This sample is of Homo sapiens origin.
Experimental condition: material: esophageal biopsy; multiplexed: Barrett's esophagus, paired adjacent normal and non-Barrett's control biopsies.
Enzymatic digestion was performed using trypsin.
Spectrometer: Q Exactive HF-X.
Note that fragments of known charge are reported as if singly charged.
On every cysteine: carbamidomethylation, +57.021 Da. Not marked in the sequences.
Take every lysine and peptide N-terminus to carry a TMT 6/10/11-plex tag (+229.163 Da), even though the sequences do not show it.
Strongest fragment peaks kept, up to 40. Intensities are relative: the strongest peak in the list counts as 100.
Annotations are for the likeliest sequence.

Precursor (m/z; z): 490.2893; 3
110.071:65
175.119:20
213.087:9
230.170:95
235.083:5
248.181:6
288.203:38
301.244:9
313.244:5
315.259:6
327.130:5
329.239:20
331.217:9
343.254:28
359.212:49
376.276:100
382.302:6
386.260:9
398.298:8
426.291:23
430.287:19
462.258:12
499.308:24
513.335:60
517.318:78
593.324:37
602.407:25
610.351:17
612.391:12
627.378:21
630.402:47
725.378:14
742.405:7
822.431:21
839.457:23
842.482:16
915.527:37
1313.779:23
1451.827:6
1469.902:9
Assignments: y1 376.28; cleaved tag 230.17; b3 517.32; imm(H) 110.07; y2 513.34; b4 630.40; a4 602.41; b3-18 499.31; y5 839.46; y5-17 822.43; y3 627.38; b1 329.24; b2 430.29; y3-17 610.35; b6 842.48; y4-17 725.38; b4-18 612.39; a1 301.24; int. PD 213.09; y4 742.41; int. PDN 327.13
Ranking: {"VTSLPDNHK": "99%"}
Chemical formula: C59[13C]8H111N15[15N]2O19
Mass error: +0.6 ppm
Intensity explained: 67%
Backbone bonds with an ion: 8 of 8
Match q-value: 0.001
Protein: m-AAA protease-interacting protein 1, mitochondrial (MAIP1, Q8WWC4)
Species: Homo sapiens
Precursor neutral mass: 1467.846 Da
Order not shown by the fragments: none